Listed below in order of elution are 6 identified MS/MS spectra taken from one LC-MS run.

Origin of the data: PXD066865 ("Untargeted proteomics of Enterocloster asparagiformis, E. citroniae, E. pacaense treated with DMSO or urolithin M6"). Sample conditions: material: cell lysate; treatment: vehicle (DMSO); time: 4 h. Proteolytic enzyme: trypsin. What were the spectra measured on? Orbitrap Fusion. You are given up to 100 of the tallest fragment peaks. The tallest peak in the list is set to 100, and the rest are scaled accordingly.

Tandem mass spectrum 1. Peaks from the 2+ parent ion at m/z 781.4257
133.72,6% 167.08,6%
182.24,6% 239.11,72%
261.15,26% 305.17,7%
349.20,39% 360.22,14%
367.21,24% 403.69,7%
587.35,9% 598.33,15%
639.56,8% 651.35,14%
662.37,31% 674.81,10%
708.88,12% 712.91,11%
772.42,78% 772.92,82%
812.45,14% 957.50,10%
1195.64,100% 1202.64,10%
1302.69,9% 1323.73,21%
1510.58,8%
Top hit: HTKPAAGSPQGGIVNK
Probability correct: 0.90
Ions assigned: 261.15 (y2); 360.22 (y3); 587.35 (y6); 812.45 (y8); 1195.64 (y13); 598.33 (y13(2+)); 1323.73 (y14); 662.37 (y14(2+)); 712.91 (y15(2+)); 239.11 (b2); 367.21 (b3); 1202.64 (b13); 651.35 (b14(2+)); 349.20 (b3-18); 957.50 (b10-18); 772.42 (parent-18(2+)); 772.92 (parent-17(2+))

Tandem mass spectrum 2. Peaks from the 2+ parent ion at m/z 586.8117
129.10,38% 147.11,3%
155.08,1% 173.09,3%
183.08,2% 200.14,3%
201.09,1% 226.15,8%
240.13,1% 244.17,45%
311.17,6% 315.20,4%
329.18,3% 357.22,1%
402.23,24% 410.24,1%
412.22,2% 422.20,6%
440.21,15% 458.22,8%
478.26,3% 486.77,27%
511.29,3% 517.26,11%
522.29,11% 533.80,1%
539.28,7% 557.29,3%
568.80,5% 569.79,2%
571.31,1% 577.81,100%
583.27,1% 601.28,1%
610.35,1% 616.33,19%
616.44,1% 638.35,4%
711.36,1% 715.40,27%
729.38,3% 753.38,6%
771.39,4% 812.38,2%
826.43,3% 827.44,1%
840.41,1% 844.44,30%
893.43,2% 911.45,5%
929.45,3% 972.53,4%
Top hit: EAKEVVDSAPK
Probability correct: 0.99
Ions assigned: 147.11 (y1); 244.17 (y2); 315.20 (y3); 402.23 (y4); 517.26 (y5); 616.33 (y6); 715.40 (y7); 844.44 (y8); 972.53 (y9); 486.77 (y9(2+)); 522.29 (y10(2+)); 201.09 (b2); 329.18 (b3); 458.22 (b4); 557.29 (b5); 771.39 (b7); 929.45 (b9); 129.10 (y1-18); 226.15 (y2-18); 826.43 (y8-18); 478.26 (y9-17(2+)); 183.08 (b2-18); 311.17 (b3-18); 440.21 (b4-18); 539.28 (b5-18); 638.35 (b6-18); 753.38 (b7-18); 840.41 (b8-18); 911.45 (b9-18); 173.09 (a2); 577.81 (parent-18(2+)); 200.14 (int(AK))

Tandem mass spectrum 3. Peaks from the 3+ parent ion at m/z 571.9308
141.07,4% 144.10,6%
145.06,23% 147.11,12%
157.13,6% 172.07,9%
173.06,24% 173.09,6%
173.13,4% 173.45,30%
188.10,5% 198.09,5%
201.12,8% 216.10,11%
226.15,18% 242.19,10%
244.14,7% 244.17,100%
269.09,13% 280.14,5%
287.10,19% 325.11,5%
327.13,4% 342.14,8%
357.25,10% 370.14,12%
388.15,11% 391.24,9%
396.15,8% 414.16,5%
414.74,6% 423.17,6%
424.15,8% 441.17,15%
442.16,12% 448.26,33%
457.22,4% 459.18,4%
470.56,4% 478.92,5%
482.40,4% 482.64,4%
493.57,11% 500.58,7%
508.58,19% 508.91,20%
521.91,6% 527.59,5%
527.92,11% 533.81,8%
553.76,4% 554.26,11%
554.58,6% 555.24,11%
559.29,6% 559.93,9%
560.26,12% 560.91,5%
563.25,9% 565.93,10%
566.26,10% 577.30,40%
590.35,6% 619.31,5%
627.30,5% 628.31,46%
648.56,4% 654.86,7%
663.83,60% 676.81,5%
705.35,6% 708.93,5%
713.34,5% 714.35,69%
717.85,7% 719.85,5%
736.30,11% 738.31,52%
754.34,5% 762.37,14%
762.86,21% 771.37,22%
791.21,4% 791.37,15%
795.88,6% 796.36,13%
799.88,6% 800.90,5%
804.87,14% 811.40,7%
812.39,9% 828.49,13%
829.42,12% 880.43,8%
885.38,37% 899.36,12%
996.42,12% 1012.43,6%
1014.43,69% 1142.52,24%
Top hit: DGNTAIKEFC[+58.0055]EGFPK
Probability correct: 0.90
Ions assigned: 147.11 (y1); 244.17 (y2); 391.24 (y3); 448.26 (y4); 577.30 (y5); 738.31 (y6); 885.38 (y7); 1014.43 (y8); 1142.52 (y9); 628.31 (y10(2+)); 663.83 (y11(2+)); 714.35 (y12(2+)); 771.37 (y13(2+)); 799.88 (y14(2+)); 173.06 (b2); 287.10 (b3); 388.15 (b4); 459.18 (b5); 829.42 (b8); 226.15 (y2-18); 559.29 (y5-18); 996.42 (y8-18); 563.25 (y9-17(2+)); 619.31 (y10-18(2+)); 705.35 (y12-18(2+)); 762.37 (y13-18(2+)); 762.86 (y13-17(2+)); 791.37 (y14-17(2+)); 269.09 (b3-18); 370.14 (b4-18); 441.17 (b5-18); 442.16 (b5-17); 554.26 (b6-18); 555.24 (b6-17); 811.40 (b8-18); 812.39 (b8-17); 145.06 (a2); 565.93 (parent-18(3+)); 566.26 (parent-17(3+)); 172.07 (int(GN)); 173.09 (int(TA)); 188.10 (int(NT-28)); 198.09 (int(NT-18)); 216.10 (int(NT)); 242.19 (int(IK))

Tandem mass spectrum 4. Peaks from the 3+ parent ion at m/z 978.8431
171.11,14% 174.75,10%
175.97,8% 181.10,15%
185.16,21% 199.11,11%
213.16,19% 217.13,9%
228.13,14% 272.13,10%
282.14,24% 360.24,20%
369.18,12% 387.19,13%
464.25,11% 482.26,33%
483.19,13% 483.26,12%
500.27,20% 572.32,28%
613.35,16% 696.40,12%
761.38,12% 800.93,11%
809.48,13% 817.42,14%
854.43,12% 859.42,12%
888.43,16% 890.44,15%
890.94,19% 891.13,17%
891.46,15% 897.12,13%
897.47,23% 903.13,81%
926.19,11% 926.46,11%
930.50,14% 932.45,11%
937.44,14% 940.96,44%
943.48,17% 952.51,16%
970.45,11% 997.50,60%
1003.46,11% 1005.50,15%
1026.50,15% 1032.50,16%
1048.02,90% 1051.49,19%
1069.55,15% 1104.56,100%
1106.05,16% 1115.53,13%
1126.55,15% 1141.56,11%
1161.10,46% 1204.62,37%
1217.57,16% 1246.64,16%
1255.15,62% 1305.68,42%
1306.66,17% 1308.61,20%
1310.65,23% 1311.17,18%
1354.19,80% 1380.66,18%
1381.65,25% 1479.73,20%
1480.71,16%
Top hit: GGIPTTSILTITSNVVYGQNTGSTPDGRK
Probability correct: 0.99
Ions assigned: 360.24 (y3); 572.32 (y5); 817.42 (y8); 1032.50 (y10); 1217.57 (y12); 1380.66 (y13); 1479.73 (y14); 890.44 (y17(2+)); 940.96 (y18(2+)); 997.50 (y19(2+)); 1048.02 (y20(2+)); 1104.56 (y21(2+)); 1161.10 (y22(2+)); 1204.62 (y23(2+)); 1255.15 (y24(2+)); 1305.68 (y25(2+)); 1354.19 (y26(2+)); 903.13 (y26(3+)); 228.13 (b3); 932.45 (y18-17(2+)); 1246.64 (y24-17(2+)); 171.11 (int(GI)); 181.10 (int(PT-18)); 199.11 (int(PT)); 387.19 (int(PTTS)); 500.27 (int(PTTSI)); 890.94 (y17(2+) 13C); 1381.65 (y13 13C)

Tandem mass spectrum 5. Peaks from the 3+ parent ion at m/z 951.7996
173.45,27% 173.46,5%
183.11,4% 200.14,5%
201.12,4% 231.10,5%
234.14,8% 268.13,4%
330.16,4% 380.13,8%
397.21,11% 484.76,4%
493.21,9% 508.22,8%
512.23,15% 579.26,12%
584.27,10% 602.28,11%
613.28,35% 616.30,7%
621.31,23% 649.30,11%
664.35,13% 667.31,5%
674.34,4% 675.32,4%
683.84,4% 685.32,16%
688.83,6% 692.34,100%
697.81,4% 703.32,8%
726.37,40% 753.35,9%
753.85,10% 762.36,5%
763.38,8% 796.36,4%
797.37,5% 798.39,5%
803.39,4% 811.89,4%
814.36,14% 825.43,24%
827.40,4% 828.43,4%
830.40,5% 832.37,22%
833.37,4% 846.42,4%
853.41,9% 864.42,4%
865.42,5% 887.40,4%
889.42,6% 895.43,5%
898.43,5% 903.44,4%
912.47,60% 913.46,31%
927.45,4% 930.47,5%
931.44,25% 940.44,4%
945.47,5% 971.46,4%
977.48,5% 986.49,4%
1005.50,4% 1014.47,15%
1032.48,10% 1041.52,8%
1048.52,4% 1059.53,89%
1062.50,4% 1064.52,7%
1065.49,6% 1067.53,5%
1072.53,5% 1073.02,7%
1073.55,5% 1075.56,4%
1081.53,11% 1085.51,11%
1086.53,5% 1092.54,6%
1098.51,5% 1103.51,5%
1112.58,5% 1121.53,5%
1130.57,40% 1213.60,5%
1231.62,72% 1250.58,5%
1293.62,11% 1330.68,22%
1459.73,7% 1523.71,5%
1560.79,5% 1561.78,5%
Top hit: AKFC[+58.0055]AIPSTSGTATEVTAFSVITDYSK
Probability correct: 0.90
Ions assigned: 234.14 (y2); 397.21 (y3); 512.23 (y4); 613.28 (y5); 726.37 (y6); 825.43 (y7); 912.47 (y8); 1059.53 (y9); 1130.57 (y10); 1231.62 (y11); 1330.68 (y12); 1459.73 (y13); 1560.79 (y14); 1081.53 (y21(2+)); 200.14 (b2); 508.22 (b4); 579.26 (b5); 692.34 (b6); 977.48 (b9); 1064.52 (b10); 1121.53 (b11); 1293.62 (b13); 1523.71 (b15); 762.36 (b15(2+)); 811.89 (b16(2+)); 971.46 (b19(2+)); 1041.52 (y9-18); 1213.60 (y11-18); 1072.53 (y21-18(2+)); 1073.02 (y21-17(2+)); 183.11 (b2-17); 674.34 (b6-18); 675.32 (b6-17); 1103.51 (b11-18); 688.83 (b14-18(2+)); 753.35 (b15-18(2+)); 853.41 (b17-18(2+)); 889.42 (b18-17(2+)); 664.35 (a6); 201.12 (int(VT)); 231.10 (int(TE)); 330.16 (int(TEV)); 380.13 (int(FC[+58.0055]A)); 493.21 (int(FC[+58.0055]AI)); 753.85 (b15-18(2+) 13C)

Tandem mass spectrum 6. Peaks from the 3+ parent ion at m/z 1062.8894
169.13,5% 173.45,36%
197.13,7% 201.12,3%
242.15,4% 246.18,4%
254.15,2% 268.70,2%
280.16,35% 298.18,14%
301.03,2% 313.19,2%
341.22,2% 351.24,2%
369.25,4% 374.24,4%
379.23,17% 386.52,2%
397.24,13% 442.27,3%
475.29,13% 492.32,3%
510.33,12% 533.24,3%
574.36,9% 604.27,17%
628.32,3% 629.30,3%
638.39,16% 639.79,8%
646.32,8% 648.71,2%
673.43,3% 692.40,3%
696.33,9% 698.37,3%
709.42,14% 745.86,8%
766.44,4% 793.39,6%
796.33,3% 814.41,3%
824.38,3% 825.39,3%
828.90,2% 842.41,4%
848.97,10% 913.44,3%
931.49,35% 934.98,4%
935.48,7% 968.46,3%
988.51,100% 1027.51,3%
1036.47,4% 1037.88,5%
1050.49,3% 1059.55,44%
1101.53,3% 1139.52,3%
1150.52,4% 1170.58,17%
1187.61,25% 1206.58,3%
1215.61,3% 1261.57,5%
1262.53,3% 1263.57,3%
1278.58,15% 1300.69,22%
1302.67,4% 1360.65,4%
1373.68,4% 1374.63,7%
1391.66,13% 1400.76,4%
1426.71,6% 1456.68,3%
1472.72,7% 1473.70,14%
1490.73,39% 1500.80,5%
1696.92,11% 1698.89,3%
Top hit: VGM[+15.9949]TQIFNENGALVPVTVLQAGPC[+58.0055]VVTQVK
Probability correct: 0.90
Ions assigned: 246.18 (y2); 374.24 (y3); 475.29 (y4); 574.36 (y5); 673.43 (y6); 931.49 (y8); 988.51 (y9); 1059.55 (y10); 1187.61 (y11); 1300.69 (y12); 1500.80 (y14); 1696.92 (y16); 848.97 (y16(2+)); 533.24 (b5); 646.32 (b6); 793.39 (b7); 1036.47 (b9); 1150.52 (b10); 1278.58 (b12); 1391.66 (b13); 1490.73 (b14); 1170.58 (y11-17); 629.30 (b6-17); 1374.63 (b13-17); 1472.72 (b14-18); 1473.70 (b14-17); 169.13 (int(VP-28)); 197.13 (int(VP)); 201.12 (int(VT)); 242.15 (int(QI)); 280.16 (int(PVT-18)); 298.18 (int(PVT)); 341.22 (int(VLQ)); 397.24 (int(VPVT)); 442.27 (int(TVLQ)); 510.33 (int(PVTVL)); 638.39 (int(PVTVLQ))